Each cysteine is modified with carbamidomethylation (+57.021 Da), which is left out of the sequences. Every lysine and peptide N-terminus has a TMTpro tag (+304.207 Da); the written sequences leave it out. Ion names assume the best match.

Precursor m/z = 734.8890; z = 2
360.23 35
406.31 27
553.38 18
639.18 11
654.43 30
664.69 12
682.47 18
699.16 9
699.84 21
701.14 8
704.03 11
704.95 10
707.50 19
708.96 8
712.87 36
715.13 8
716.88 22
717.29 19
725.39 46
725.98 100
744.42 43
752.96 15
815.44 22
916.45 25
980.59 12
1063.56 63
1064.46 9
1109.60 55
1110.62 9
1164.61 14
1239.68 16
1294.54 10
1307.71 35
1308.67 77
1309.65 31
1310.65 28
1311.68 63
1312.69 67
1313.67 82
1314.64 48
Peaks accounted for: 360.23 (y3), 406.31 (b1), 553.38 (b2), 654.43 (b3), 707.50 (b4-H2O), 725.39 (b4), 725.98 (p-H2O++), 744.42 (y7), 815.44 (y8), 916.45 (y9), 980.59 (b7), 1063.56 (y10), 1064.46 (y10 M+1), 1109.60 (b8), 1110.62 (b8 M+1)
Top candidate: TFTAPSAEGQR
Confidence in the match: 99%
Precursor error: -0.5 ppm; Intensity explained: 43%; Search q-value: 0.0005; Protein match: Malonyl CoA-acyl carrier protein transacylase (KY5_2299c, A0A291Q757); Neutral mass: 1467.763 Da; Order not fixed by the main ion series: P5-A7, G9-R11

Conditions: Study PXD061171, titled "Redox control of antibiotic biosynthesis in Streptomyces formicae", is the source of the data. Sample source (organism): Streptomyces formicae. Sample details: material: whole-cell biomass; medium: SFM agar; time: 5 days growth. Proteins were proteolysed with trypsin. Acquisition details: instrument Orbitrap Eclipse, fragmentation CID. MS2 resolution: low (0.5 m/z tolerance).